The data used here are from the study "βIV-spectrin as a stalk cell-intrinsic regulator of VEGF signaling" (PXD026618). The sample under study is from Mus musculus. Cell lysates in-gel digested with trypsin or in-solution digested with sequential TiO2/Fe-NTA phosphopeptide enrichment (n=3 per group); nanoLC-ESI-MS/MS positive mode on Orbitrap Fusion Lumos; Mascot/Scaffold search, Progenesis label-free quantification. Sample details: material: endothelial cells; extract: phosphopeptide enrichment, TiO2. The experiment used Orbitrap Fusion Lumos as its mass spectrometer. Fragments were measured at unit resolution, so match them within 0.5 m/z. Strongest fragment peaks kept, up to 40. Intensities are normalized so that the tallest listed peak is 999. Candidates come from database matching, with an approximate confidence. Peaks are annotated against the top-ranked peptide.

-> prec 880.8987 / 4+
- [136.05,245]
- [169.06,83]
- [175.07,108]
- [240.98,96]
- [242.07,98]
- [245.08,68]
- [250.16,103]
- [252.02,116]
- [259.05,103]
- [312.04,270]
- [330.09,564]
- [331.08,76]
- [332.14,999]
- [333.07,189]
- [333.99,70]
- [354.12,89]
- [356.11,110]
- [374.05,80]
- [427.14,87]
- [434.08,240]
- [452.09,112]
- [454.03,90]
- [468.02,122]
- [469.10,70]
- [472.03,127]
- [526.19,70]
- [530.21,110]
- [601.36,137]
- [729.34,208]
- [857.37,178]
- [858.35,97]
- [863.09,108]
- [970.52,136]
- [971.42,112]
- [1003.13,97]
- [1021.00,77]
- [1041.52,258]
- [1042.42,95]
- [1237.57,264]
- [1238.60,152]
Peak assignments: none
Interpretation: no confident match
Observed mass: 3519.566 Da